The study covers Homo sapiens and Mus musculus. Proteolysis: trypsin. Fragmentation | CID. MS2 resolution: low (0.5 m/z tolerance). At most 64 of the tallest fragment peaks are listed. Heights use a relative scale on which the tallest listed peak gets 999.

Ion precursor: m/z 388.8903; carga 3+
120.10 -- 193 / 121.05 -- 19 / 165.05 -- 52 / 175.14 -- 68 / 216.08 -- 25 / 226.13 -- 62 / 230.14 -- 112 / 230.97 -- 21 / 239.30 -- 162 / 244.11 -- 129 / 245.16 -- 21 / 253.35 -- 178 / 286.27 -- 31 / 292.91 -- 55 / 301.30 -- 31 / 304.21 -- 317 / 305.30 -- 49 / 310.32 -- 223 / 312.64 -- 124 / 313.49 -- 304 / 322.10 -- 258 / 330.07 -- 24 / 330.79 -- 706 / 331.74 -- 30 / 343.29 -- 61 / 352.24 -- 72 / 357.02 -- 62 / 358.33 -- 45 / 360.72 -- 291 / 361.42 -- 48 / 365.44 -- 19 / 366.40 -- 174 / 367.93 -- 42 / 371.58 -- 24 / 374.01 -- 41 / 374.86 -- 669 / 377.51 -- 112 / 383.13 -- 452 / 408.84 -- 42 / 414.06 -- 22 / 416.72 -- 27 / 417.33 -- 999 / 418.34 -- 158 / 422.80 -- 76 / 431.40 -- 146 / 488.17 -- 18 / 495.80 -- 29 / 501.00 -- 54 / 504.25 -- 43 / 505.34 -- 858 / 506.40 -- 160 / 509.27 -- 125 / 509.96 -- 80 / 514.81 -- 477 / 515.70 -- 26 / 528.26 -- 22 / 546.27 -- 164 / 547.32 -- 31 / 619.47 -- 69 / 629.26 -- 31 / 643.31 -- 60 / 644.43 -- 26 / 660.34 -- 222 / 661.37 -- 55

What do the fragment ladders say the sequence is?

The 3+ precursor at m/z 388.8903 corresponds to a neutral mass of 1163.649 Da.

In the y series, reading runs from the C-terminus and begins at water plus a proton (19.018):
y1 175.14: +156.12 = R
y2 304.21: +129.07 = E
y3 417.33: +113.12 = L/I
y4 546.27: +128.94 = E
y5 660.34: +114.07 = N
MH+ - last y ion: 504.32 = a gap (could be F + K(+229.16), or K(+229.16) + M(+15.99), in either order)

Here is the b series, read from the N-terminus and starting from a proton (1.007):
b2 505.34: +504.33 = a gap (could be F + K(+229.16), or K(+229.16) + M(+15.99), in either order)
b3 619.47: +114.13 = N

Result: {504.33}NELER, incomplete where a mass is shown. L stands for leucine or isoleucine, which have the same mass.

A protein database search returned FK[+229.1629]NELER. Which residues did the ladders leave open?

504.33 Da is FK[+229.1629], whose residues add up to 504.326.
Total: 1163.650 Da calculated, 1163.649 Da from the precursor.

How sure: 99%
Annotation:
mz,ion
417.33,y3+
505.34,b2+
330.79,y5++
374.86,b4++
383.13,parent-H2O+++
304.21,y2+
310.32,b3++
660.34,y5+
120.10,F immonium
253.35,b2++
546.27,y4+
506.40,b2+ M+1
418.34,y3+ M+1
431.40,b5++
509.27,y6++
619.47,b3+
175.14,y1+
661.37,y5+ M+1
547.32,y4+ M+1
495.80,b6++